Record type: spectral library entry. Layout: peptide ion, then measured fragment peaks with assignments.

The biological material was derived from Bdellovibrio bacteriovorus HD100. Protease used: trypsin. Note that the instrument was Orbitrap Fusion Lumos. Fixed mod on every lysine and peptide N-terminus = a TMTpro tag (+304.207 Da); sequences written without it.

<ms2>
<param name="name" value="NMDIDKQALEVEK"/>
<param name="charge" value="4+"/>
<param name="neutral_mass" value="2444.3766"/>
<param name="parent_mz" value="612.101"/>
<mz>167.055 221.084 226.810 226.825 239.094 241.092 285.009 287.006 288.203 299.061 301.057 305.214 355.069 357.067 375.078 388.287 402.981 413.738 415.034 416.037 417.033 418.995 419.257 420.993 451.320 491.050 517.305 548.335 550.297 561.365 562.354 580.361 599.393 663.370 665.323 676.395 679.431 694.383 727.400 745.329 762.920 763.420 764.372 795.435 804.443 808.475 893.435 1064.585 1068.600 1156.114 1483.457 1647.999 1995.830 2246.755</mz>
<h>6.4 5.1 6.6 42.5 15.7 7.8 4.4 5.9 4.2 22.4 16.6 7.8 73.7 100.0 5.4 8.3 3.6 3.7 4.0 6.3 13.8 7.1 3.5 9.4 21.4 4.5 2.9 3.4 4.2 3.1 3.4 15.9 3.1 11.8 21.2 4.6 9.1 3.6 4.3 4.0 7.7 8.3 4.0 3.1 2.7 6.3 5.3 3.5 7.4 3.4 3.4 3.4 2.9 2.8</h>
<ion>"" "" "" "" "" "" "" "" "" "" "" "whole tag" "" "" "" "" "" "" "" "" "" "" "b1" "" "y1" "" "" "" "b2" "" "y2-H2O" "y2" "" "b6++" "b3" "internal DKQ" "y3" "" "b7++" "" "b8++" "b8++ isotope" "" "" "" "y4" "b5" "" "" "" "" "" "" ""</ion>
</ms2>
Certainty: 99%

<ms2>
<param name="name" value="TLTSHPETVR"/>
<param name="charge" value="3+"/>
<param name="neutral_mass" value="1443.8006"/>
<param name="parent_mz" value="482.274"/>
<mz>110.071 175.119 201.123 225.097 226.817 226.832 227.102 230.170 235.118 257.161 274.186 287.698 301.168 305.214 310.139 328.150 360.692 369.697 375.234 406.261 408.749 504.276 519.345 576.362 577.811 583.320 584.302 592.398 601.329 602.384 620.393 663.396 671.403 679.429 689.415 707.425 738.387 803.387 807.404 808.485 816.490 825.418 844.481 926.467 1039.552 1040.557 1140.599 1141.598</mz>
<h>56.2 12.9 1.2 3.1 6.9 1.7 4.2 1.3 1.4 1.6 1.6 1.1 12.5 2.4 3.0 5.5 2.4 4.5 15.9 18.8 4.6 16.6 15.7 3.3 2.6 3.1 7.8 2.5 100.0 6.9 21.6 3.1 3.7 7.9 18.2 31.5 6.1 1.8 2.3 2.7 2.9 7.0 2.3 6.8 4.5 4.8 1.0 1.7</h>
<ion>"immonium H" "y1" "internal TV" "internal SH" "" "" "internal PE" "" "internal HP" "y2-NH3" "y2" "" "y5++" "whole tag" "internal PET-H2O" "internal PET" "y6-H2O++" "y6++" "y3" "b1" "" "y4" "b2" "" "" "y5-H2O" "y5-NH3" "a3" "y5" "b3-H2O" "b3" "" "" "a4" "b4-H2O" "b4" "y6" "" "y7-H2O" "" "a5" "y7" "b5" "y8" "y9" "y9 isotope" "" ""</ion>
</ms2>
Certainty: 99%